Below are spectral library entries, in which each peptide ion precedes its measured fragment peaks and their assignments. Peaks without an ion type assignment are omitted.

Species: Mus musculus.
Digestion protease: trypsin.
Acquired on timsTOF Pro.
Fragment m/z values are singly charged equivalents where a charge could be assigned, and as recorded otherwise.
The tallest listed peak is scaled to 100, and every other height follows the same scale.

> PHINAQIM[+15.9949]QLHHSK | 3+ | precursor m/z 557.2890
235.12 8 b(2)
275.12 4 internal HH
371.20 18 y(3)
448.72 8 y(7)^2
461.23 4 b(8)^2
462.24 10 b(4)
524.94 21 y(13)^3
533.28 17 b(5)
551.61 7 precursor-17^3
581.80 4 b(10)^2
621.35 18 y(5)
661.34 33 b(6)
732.38 6 y(6)-17
749.40 25 y(6)
774.43 14 b(7)
832.44 16 y(7)-64
896.44 16 y(7)
1009.52 11 y(8)
1098.60 14 b(10)-64
1305.64 5 y(11)-17
1322.67 28 y(11)
1371.74 15 y(12)-64
1418.72 4 b(12)-18
1436.74 35 b(12)
1508.80 25 y(13)-64
1523.74 4 b(13)
1554.78 12 y(13)-18
1572.80 18 y(13)
1573.80 23 y(13) M+1
1669.85 100 precursor
Conf.: almost certain

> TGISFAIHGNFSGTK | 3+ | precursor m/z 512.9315
424.21 6 y(8)^2
577.30 11 b(6)
653.33 9 y(6)
710.35 58 y(7)
829.40 4 y(8)-18
847.40 39 y(8)
960.49 7 y(9)
1031.53 5 y(10)
1178.60 26 y(11)
1247.61 8 y(12)-18
1265.63 100 y(12)
1378.71 11 y(13)
Conf.: almost certain

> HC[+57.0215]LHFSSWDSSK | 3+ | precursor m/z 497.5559
274.62 10 b(4)^2
298.09 15 b(2)
321.18 20 y(3)
389.14 16 internal SWD
393.17 24 b(3)-18
411.18 57 b(3)
418.19 9 y(4)-18
436.20 22 y(4)
476.18 16 internal SSWD
520.24 66 a(4)
548.24 100 b(4)
622.28 21 y(5)
667.31 13 a(5)
695.31 13 b(5)
709.31 64 y(6)
778.34 9 y(7)-18
782.34 27 b(6)
796.35 67 y(7)
851.36 10 b(7)-18
943.41 32 y(8)
1170.48 44 b(9)
1239.50 9 b(10)-18
1490.65 66 precursor
Conf.: almost certain

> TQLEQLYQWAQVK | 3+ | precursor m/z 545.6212
230.11 5 b(2)
243.13 5 internal LE
246.18 4 y(2)
292.13 3 internal YQ
343.20 16 b(3)
353.18 4 internal QLE-18
357.21 8 y(3)-17
371.19 25 internal QLE
374.24 11 y(3)
386.18 19 internal QWA
445.28 30 y(4)
454.23 5 b(4)-18
472.24 22 b(4)
485.25 6 internal WAQV
572.30 4 a(5)
582.29 7 b(5)-18
583.27 11 b(5)-17
600.30 51 b(5)
631.35 100 y(5)
685.39 6 a(6)
695.37 13 b(6)-18
696.36 22 b(6)-17
713.38 57 b(6)
742.39 52 y(6)-17
759.41 83 y(6)
848.45 2 a(7)
858.43 5 b(7)-18
876.45 5 b(7)
905.45 13 y(7)-17
922.48 23 y(7)
1004.49 2 b(8)
Conf.: almost certain